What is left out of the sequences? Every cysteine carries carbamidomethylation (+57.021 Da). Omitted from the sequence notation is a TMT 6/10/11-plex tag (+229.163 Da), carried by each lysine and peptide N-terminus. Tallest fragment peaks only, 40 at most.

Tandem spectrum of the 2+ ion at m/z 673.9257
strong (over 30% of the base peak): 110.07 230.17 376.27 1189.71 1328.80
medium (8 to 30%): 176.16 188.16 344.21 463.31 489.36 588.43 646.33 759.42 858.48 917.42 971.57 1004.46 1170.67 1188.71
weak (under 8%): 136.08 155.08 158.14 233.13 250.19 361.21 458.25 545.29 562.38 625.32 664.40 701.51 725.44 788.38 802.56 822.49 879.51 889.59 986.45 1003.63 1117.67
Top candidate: NNSTLVLK (0.99)
Mods: only the fixed ones; Precursor error: +2.5 ppm; Share of listed intensity explained: 39%; Bonds covered: 7 of 7; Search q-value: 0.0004; Neutral mass: 1345.837 Da
Fragment assignments: y1 at 376.27, y2 at 489.36, y3 at 588.43, y4 at 701.51, y5 at 802.56, y6 at 889.59, y7 at 1003.63, b1 at 344.21, b2 at 458.25, b3 at 545.29, b4 at 646.33, b5 at 759.42, b6 at 858.48, b7 at 971.57, whole tag at 230.17

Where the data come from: Sample origin: Nematostella vectensis. Experimental condition: material: decellularized mesoglea (extracellular matrix). The proteins underwent trypsin digestion. Acquisition was done on Q Exactive.